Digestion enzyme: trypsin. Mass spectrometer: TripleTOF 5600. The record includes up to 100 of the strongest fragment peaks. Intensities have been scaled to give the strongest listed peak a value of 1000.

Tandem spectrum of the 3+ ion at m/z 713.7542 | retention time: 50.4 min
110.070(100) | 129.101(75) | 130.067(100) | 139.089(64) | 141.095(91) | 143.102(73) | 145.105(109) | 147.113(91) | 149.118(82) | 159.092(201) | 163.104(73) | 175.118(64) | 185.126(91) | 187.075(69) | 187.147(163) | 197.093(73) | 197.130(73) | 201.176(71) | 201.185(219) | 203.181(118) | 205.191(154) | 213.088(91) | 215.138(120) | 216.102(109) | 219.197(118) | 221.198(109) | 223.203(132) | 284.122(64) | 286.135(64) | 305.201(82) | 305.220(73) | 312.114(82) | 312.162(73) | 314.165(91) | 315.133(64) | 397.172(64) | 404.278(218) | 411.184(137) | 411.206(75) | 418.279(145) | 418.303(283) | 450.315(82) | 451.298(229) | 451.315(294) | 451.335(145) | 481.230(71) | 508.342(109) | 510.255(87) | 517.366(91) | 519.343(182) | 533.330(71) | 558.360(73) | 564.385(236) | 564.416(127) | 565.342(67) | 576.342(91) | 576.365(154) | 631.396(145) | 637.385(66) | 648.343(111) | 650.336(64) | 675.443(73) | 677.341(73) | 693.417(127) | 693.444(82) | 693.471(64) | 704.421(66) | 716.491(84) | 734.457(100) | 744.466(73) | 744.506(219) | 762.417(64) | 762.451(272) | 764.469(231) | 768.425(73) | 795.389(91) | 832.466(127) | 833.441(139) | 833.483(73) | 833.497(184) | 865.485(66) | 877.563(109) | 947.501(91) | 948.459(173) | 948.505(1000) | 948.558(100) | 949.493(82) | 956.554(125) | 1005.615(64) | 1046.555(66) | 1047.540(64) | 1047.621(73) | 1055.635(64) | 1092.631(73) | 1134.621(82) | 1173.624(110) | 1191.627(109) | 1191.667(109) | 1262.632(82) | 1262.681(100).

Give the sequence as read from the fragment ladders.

Precursor m/z 713.7542, charge 3+, neutral mass 2138.241 Da.

y ladder, read from the C-terminal end, beginning with water plus a proton (19.018):
y1 451.315: +432.297 = K(+304.21)
y3 693.444: +242.129 = maybe E + L/I; order not shown
y4 764.469: +71.025 = A
y5 877.563: +113.094 = L/I
y(n) 1005.615: +128.052 = maybe Q, or A + G; order not shown
Last y ion to whole peptide (MH+): 1133.63 = a stretch that the mass alone does not identify

The b series goes from the N-terminus, and its starting value is a proton (1.007):
b1 418.303: +417.296 = L/I with the terminal +304.21
b2 519.343: +101.040 = T
b3 576.365: +57.022 = G
b4 762.451: +186.086 = W
b5 833.483: +71.032 = A
b6 948.505: +115.022 = D
b8 1134.621: +186.116 = maybe S + V; order not shown
b9 1191.627: +57.006 = G
b10 1262.681: +71.054 = A

Sequence with mass gaps: [+304.2054]-LTGWAD<gap 186.116>GALA<gap 242.129>K[+304.2054]. L is written for L/I.

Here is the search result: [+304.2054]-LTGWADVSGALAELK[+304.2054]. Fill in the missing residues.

VS weighs 186.100, for the gap of 186.116.
EL weighs 242.127, for the gap of 242.129.
The peptide's calculated mass is 2138.220 Da.

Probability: 90%
What each peak is: 451.315 -> y1 | 693.444 -> y3 | 764.469 -> y4 | 877.563 -> y5 | 1005.615 -> y7 | 418.303 -> b1 | 519.343 -> b2 | 576.365 -> b3 | 762.451 -> b4 | 833.483 -> b5 | 948.505 -> b6 | 1134.621 -> b8 | 1191.627 -> b9 | 1262.681 -> b10 | 675.443 -> y3-H2O | 558.360 -> b3-H2O | 1173.624 -> b9-H2O | 159.092 -> imm. W